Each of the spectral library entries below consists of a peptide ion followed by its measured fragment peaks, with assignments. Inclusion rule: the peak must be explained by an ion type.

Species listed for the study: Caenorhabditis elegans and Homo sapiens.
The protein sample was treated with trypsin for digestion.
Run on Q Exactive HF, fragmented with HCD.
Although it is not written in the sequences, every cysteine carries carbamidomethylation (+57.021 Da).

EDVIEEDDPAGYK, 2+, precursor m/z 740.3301
102.056 <162> = a1
129.102 <530> = y1-18
130.087 <311> = y1-17
136.076 <308> = imm Y
147.113 <616> = y1
217.082 <218> = a2
226.119 <171> = internal PAG
227.066 <250> = b2-18
245.077 <1000> = b2
326.136 <118> = b3-18
344.146 <464> = b3
367.197 <164> = y3
535.288 <897> = y5
765.344 <126> = y7
894.379 <195> = y8
1005.417 <167> = y9-18
1136.517 <188> = y10
Probability: 0.99

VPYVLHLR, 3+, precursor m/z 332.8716
70.066 <662> = imm P
72.081 <591> = imm V
86.097 <1000> = imm L/I
110.072 <187> = imm H
136.076 <213> = imm Y
158.092 <52> = y1-17
175.119 <287> = y1
213.135 <76> = y3^2
269.676 <49> = y4^2
288.203 <131> = y2
299.848 <71> = y7^3
319.211 <52> = y5^2
425.262 <104> = y3
538.347 <190> = y4
637.414 <154> = y5
800.480 <126> = y6
Probability: 0.99